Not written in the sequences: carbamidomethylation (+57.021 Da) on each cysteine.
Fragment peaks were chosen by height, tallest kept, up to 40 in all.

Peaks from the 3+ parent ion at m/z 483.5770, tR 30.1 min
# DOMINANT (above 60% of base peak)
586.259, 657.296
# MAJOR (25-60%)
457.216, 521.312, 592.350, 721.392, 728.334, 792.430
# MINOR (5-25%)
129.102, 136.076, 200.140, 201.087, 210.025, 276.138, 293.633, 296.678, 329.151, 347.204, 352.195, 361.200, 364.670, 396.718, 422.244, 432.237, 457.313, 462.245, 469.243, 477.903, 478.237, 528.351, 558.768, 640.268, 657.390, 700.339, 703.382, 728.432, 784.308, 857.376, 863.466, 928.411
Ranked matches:
1. (carb)-RAGEEAAEAVM(ox)KK (80%)
2. anything else (20%)
Marked peaks:
m/z 129.102: y1-18
m/z 201.087: int(EA)
m/z 276.138: int(M(ox)K)
m/z 293.633: b5^2
m/z 296.678: y5^2
m/z 329.151: b6^2
m/z 352.195: y6-18^2
m/z 361.200: y6^2
m/z 364.670: b7^2
m/z 396.718: y7^2
m/z 422.244: y3
m/z 432.237: y8^2
m/z 457.216: b4
m/z 457.313: y4-64
m/z 462.245: parent-64^3
m/z 477.903: parent-17^3
m/z 478.237: parent-17^3+i
m/z 521.312: y4
m/z 528.351: y5-64
m/z 586.259: b5
m/z 592.350: y5
m/z 640.268: b6-17
m/z 657.296: b6
m/z 657.390: y6-64
m/z 700.339: a7
m/z 703.382: y6-18
m/z 721.392: y6
m/z 728.334: b7
m/z 728.432: y7-64
m/z 792.430: y7
m/z 857.376: b8
m/z 863.466: y8
m/z 928.411: b9

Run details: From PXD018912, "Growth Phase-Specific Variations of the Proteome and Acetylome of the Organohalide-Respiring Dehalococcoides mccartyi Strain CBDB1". Sample: Dehalococcoides mccartyi CBDB1. Experimental condition: strain: CBDB1; material: cells; medium: carbonate-buffered synthetic medium with acetate, hydrogen and 1,2,3-trichlorobenzene. Proteolysis was carried out with trypsin.